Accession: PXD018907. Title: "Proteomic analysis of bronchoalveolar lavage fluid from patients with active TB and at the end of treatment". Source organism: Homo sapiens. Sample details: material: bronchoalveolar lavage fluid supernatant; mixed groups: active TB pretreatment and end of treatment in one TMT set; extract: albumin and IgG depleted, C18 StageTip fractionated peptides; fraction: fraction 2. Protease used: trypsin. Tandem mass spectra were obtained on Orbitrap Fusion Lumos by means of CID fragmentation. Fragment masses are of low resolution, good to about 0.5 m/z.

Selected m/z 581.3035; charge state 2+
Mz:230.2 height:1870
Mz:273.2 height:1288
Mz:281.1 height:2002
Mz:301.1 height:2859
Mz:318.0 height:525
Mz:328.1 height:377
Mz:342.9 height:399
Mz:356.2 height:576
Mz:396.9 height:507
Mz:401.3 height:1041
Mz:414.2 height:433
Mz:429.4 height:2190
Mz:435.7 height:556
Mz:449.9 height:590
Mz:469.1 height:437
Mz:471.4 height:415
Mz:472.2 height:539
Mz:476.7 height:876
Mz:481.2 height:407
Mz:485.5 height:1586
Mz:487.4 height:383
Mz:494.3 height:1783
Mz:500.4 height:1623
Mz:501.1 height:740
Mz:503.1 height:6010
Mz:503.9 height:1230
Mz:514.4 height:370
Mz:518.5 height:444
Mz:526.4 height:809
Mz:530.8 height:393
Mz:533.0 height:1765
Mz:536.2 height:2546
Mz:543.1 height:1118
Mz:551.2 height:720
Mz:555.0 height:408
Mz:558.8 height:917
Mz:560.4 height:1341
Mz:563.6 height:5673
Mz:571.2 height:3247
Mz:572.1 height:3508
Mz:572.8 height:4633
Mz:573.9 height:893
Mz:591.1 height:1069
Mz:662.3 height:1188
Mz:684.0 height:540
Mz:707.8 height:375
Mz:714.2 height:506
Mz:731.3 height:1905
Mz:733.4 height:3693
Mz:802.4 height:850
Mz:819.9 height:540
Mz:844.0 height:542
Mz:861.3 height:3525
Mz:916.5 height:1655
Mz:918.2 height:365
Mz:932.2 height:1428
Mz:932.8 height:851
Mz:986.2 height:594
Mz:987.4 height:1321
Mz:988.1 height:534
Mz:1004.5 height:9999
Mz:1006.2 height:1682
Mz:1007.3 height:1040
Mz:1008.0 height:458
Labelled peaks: 591.1 (y5); 662.3 (y6 +A); 733.4 (y7 +A); 861.3 (y8 +Q); 301.1 (b1 +(tmt)-A); 429.4 (b2 +Q); 500.4 (b3 +A); 571.2 (b4 +A); 731.3 (b5 +C(cam)); 802.4 (b6 +A); 916.5 (b7 +N); 987.4 (b8 +A); 414.2 (y4-NH3); 714.2 (b5-NH3); 273.2 (a1); 401.3 (a2); 472.2 (a3); 572.1 (parent-H2O++)
Match: (tmt)-AQAAC(cam)ANAR [confident, 99%]
Formula: C43[13C]4H81N16[15N]O15S | Precursor mass error: +0.1 ppm | Backbone bonds with an ion: 8 of 8 | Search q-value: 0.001 | Protein: Mucin-5B (MUC5B, Q9HC84) | Protein positions: 593-601 | Precursor neutral mass: 1160.592 Da | Order taken from the database: none